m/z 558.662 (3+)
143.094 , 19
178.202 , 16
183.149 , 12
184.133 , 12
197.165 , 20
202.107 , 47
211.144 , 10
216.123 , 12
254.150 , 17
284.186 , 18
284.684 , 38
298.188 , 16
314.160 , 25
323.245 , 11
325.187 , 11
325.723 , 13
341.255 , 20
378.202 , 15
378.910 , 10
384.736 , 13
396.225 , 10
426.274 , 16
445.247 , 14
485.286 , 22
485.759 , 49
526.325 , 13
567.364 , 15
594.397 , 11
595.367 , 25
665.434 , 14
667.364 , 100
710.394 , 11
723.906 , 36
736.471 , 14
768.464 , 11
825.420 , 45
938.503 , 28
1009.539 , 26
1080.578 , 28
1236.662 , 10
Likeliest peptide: KVLPGVAALDDVRIHA
Reliability: secure, 99%
Modifications: none
Molecular formula: C75H128N22O21
Intensity explained: 54%
Measured neutral mass: 1672.964 Da
Residues whose order the peaks leave open: K1-V2, G5-V6, V12-A16
Labelled peaks:
143.094 , 19 "unknown"
178.202 , 16 "unknown"
183.149 , 12 "unknown"
184.133 , 12 "unknown"
197.165 , 20 "unknown"
202.107 , 47 "unknown"
211.144 , 10 "b2-NH3"
216.123 , 12 "unknown"
254.150 , 17 "internal PGV"
284.186 , 18 "unknown"
284.684 , 38 "unknown"
298.188 , 16 "y5 2+"
314.160 , 25 "unknown"
323.245 , 11 "b3-H2O"
325.187 , 11 "internal PGVA"
325.723 , 13 "unknown"
341.255 , 20 "b3"
378.202 , 15 "unknown"
378.910 , 10 "unknown"
384.736 , 13 "unknown"
396.225 , 10 "internal PGVAA"
426.274 , 16 "unknown"
445.247 , 14 "y13 3+"
485.286 , 22 "unknown"
485.759 , 49 "unknown"
526.325 , 13 "unknown"
567.364 , 15 "unknown"
594.397 , 11 "b6"
595.367 , 25 "y5"
665.434 , 14 "b7"
667.364 , 100 "y13 2+"
710.394 , 11 "y6"
723.906 , 36 "y14 2+"
736.471 , 14 "b8"
768.464 , 11 "unknown"
825.420 , 45 "y7"
938.503 , 28 "y8"
1009.539 , 26 "y9"
1080.578 , 28 "y10"
1236.662 , 10 "y12"

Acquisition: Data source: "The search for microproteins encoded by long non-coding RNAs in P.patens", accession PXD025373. Biological source: Physcomitrium patens. Peptidomic mass spectrometry of the moss Physcomitrella patens was used to validate translation of small open reading frames predicted in long non-coding RNAs. Measurement was carried out with no protease digestion. MS2 spectra: HCD, acquired on Q Exactive HF.